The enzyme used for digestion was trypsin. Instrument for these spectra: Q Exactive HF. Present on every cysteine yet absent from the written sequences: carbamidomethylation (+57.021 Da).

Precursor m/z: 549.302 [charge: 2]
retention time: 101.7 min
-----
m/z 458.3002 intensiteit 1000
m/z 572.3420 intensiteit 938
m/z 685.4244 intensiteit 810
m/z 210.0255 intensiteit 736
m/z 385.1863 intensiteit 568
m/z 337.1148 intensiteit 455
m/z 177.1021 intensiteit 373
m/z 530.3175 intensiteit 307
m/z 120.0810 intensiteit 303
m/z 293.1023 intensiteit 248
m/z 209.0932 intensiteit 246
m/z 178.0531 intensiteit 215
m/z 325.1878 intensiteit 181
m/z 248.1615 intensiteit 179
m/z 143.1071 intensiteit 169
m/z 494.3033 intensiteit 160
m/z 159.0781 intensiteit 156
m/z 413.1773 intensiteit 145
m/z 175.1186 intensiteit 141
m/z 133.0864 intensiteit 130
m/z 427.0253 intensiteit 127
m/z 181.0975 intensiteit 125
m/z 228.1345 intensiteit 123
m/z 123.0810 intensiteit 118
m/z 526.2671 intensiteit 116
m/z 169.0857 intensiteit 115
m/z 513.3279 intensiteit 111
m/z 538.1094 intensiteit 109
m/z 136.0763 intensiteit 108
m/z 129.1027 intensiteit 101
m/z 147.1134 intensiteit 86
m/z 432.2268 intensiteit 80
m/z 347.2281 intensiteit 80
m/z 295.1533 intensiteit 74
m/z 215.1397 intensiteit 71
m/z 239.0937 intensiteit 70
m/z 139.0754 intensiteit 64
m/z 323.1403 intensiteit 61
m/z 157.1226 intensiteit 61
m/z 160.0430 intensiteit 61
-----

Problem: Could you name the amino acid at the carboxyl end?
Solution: Lysine, written K.

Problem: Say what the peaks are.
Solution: 147.1134 y1+, 248.1615 y2+, 458.3002 y4+, 572.3420 y5+, 685.4244 y6+, 209.0932 b2+, 526.2671 b5+, 129.1027 y1-H2O+, 181.0975 a2+, 215.1397 int IT, 228.1345 int IN, 325.1878 int INP, 432.2268 int GFIN, 120.0810 immonium F

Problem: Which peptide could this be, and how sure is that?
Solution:
* [Gln->pyro-Glu]-QPGFINPITK (0.99)

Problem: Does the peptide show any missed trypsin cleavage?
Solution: The peptide contains none.

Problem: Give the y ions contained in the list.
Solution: y1, y2, y4, y5 and y6.